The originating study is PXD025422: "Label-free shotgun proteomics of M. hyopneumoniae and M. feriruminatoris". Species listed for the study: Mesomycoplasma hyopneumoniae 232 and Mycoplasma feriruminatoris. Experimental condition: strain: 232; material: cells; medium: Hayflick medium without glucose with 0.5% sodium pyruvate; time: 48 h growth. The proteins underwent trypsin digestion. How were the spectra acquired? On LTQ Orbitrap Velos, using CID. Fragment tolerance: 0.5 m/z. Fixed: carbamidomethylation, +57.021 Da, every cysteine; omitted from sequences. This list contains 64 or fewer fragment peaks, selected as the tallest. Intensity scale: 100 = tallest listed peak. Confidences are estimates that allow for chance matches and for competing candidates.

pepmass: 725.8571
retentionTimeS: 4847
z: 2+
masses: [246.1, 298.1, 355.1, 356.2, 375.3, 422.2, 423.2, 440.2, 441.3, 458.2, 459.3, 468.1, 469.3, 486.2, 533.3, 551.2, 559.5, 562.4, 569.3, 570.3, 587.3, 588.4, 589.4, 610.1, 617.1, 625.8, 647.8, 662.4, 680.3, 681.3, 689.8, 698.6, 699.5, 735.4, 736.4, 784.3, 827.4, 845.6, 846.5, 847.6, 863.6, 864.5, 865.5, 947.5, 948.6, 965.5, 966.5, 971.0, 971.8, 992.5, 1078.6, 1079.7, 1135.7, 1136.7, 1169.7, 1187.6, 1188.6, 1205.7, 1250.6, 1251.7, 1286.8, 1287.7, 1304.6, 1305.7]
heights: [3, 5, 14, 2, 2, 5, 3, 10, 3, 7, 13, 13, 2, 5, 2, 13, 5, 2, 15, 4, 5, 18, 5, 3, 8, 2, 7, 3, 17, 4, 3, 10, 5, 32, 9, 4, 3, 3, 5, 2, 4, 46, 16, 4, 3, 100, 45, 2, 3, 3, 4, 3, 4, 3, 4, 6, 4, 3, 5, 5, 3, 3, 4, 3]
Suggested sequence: EADGLTEFENVVK, near certain
Calculated mass: 1449.6987 Da | Mass error: +0.6 ppm | Source protein: Serine--tRNA ligase (serS, Q601S3) | Position in protein: 289-301 | Organism: Mesomycoplasma hyopneumoniae | Order not shown by the fragments: E1-A2, N10-V11
Explained peaks: 246.1 = y(2)+, 298.1 = b(3)-H2O+, 355.1 = b(4)-H2O+, 356.2 = b(4)-H2O+ 13C, 458.2 = a(5)+, 459.3 = y(4)+, 468.1 = b(5)-H2O+, 469.3 = b(5)-H2O+ 13C, 486.2 = b(5)+, 569.3 = b(6)-H2O+, 587.3 = b(6)+, 588.4 = y(5)+, 589.4 = y(5)+ 13C, 617.1 = y(11)-H2O++, 735.4 = y(6)+, 736.4 = y(6)+ 13C, 846.5 = y(7)-H2O+, 847.6 = y(7)-H2O+ 13C, 864.5 = y(7)+, 865.5 = y(7)+ 13C, 947.5 = y(8)-H2O+, 948.6 = y(8)-H2O+ 13C, 965.5 = y(8)+, 966.5 = y(8)+ 13C, 992.5 = b(9)+, 1078.6 = y(9)+, 1079.7 = y(9)+ 13C, 1135.7 = y(10)+, 1136.7 = y(10)+ 13C, 1187.6 = b(11)-H2O+, 1205.7 = b(11)+, 1250.6 = y(11)+, 1286.8 = b(12)-H2O+, 1304.6 = b(12)+, 1305.7 = b(12)+ 13C